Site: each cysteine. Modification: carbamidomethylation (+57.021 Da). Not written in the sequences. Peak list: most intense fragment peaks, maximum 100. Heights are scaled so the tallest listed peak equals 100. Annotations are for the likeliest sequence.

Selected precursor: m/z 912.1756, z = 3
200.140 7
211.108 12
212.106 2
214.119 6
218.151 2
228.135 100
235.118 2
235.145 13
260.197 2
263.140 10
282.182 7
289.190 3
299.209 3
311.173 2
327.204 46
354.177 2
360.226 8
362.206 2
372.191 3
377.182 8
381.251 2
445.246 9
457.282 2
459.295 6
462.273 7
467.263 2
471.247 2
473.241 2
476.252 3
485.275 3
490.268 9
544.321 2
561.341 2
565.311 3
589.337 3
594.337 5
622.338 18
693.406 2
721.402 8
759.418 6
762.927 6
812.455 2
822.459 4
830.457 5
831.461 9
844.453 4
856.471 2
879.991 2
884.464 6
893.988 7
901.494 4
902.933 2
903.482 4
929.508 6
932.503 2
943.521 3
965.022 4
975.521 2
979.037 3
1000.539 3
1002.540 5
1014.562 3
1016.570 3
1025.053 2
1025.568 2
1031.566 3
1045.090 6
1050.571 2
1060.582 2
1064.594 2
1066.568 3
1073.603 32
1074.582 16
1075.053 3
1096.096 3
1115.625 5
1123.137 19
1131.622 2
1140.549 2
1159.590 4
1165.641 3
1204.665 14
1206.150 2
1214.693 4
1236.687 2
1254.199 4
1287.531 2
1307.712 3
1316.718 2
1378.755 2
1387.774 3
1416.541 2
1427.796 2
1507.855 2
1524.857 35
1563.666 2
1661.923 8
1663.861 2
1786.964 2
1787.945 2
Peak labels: 218.151 = y2 +AK, 289.190 = y3 +A, 360.226 = y4 +A, 459.295 = y5 +V, 759.418 = y7 +HY, 830.457 = y8 +A, 901.494 = y9 +A, 1002.540 = y10 +T, 1115.625 = y11 +L, 1214.693 = y12 +V, 1427.796 = y14 +NV, 1524.857 = y15 +P, 762.927 = y15++, 1661.923 = y16 +H, 831.461 = y16++, 1016.570 = y20++, 1045.090 = y21++ +G, 1123.137 = y23++ +VG, 1204.665 = y24++ +Y, 1254.199 = y25++ +V, 228.135 = b2 +LN, 327.204 = b3 +V, 490.268 = b4 +Y, 589.337 = b5 +V, 1073.603 = b11, 1307.712 = b13 +HP, 884.464 = y9-NH3, 822.459 = y16-H2O++, 1064.594 = y22-H2O++, 211.108 = b2-NH3, 473.241 = b4-NH3, 200.140 = a2, 299.209 = a3, 462.273 = a4, 561.341 = a5, 212.106 = int(PN), 214.119 = int(NV), 235.118 = int(HP), 235.145 = int(VY-CO), 263.140 = int(VY), 311.173 = int(PNV), 362.206 = int(VYV), 377.182 = int(NVY), 476.252 = int(NVYV)
Top hit: LNVYVGGGSLIHPNVVLTAAHYVAAAK (99%)
Modifications: none
Formula: C126H200N34O34
Calculated monoisotopic mass: 2733.4966 Da
Precursor error: +3.1 ppm
Explained intensity: 69%
Protein: Phenoloxidase-activating factor 2 (SPH1, Q8I9N4)
Residues the ladder does not order: L1-N2, G8-I11, N14-V15, H21-Y22, A26-K27

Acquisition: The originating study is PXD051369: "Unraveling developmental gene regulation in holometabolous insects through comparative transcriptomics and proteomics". Sample: Bombyx mori. The sample: material: whole animal; time: pupa, day 3 post-pupation; stage: pupa. Proteins were cut into peptides with trypsin. Instrument: Orbitrap Exploris 480, HCD.